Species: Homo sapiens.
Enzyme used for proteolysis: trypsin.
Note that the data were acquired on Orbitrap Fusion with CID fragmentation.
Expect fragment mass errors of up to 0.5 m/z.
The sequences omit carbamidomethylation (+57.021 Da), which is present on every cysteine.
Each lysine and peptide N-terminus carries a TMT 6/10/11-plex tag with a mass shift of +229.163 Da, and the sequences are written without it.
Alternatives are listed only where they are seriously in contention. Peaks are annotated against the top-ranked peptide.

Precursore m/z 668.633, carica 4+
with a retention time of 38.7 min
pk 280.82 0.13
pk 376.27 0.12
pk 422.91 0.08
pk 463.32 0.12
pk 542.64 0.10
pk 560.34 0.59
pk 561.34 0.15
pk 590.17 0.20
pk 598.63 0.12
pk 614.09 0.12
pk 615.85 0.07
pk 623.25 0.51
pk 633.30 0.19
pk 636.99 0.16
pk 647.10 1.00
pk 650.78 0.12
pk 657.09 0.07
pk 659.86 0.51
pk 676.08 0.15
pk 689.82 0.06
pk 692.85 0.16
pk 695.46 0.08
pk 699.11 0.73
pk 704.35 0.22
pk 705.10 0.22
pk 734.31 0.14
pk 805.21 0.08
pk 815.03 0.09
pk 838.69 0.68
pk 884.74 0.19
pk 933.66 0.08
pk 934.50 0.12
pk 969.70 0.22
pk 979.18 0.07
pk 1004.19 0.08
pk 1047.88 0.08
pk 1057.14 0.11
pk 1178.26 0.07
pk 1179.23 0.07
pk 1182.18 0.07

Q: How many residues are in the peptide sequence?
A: It contains 21 residues.

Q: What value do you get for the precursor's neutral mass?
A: Computed: 2670.503 Da. Method: (m/z − 1.00728) × 4.

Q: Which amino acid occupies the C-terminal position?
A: Lysine, written K.

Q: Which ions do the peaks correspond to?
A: 647.10 b16(3+) or y18-H2O(3+), 560.34 y3, 623.25 b15(3+), 969.70 b16(2+), 590.17 b14(3+), 884.74 b14(2+), 676.08 b17(3+), 561.34 y3 iso1, 734.31 y5 or y13-H2O(2+), 280.82 y3(2+), 376.27 y1, 934.50 b15(2+), 463.32 y2, 542.64 b12(3+), 1004.19 b17-H2O(2+), 422.91 b4(2+), 979.18 y18(2+)

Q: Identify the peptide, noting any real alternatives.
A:
1. AKGEAAAERPGEAAVASSPSK (99%)

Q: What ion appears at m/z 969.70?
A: Peak at m/z 969.70, assigned b16(2+): the first 16 residues (AKGEAAAERPGEAAVA), charge 2+.

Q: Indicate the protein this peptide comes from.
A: Myristoylated alanine-rich C-kinase substrate (MARCKS, P29966), residues 10 to 30.

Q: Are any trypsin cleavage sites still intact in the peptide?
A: After K2; 1 in total.